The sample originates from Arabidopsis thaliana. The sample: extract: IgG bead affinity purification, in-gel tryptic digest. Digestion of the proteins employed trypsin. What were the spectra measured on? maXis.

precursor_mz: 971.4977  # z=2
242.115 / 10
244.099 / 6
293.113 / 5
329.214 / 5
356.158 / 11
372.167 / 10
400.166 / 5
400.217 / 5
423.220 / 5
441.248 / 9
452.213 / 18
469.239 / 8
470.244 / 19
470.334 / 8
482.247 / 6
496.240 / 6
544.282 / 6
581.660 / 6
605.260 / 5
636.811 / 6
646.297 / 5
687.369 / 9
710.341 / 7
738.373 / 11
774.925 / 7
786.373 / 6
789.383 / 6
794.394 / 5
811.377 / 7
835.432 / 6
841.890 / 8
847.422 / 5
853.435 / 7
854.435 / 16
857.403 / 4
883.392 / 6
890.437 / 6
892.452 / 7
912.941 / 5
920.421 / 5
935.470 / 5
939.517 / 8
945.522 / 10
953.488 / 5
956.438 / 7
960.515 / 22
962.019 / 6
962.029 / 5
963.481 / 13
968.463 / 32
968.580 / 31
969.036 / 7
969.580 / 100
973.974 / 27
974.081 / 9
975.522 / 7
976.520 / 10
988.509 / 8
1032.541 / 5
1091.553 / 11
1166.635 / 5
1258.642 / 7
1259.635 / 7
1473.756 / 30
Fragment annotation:
- y8, 988.509
- y13, 1473.756
- b3 +PGS, 242.115
- b4 +N, 356.158
- b5 +L, 469.239
- b9, 853.435
- y7-18, 857.403
- b5-17, 452.213
- b9-18, 835.432
- a5, 441.248
Candidates:
  PGSNLPSSITLSEIQQDR (leaning, 75%)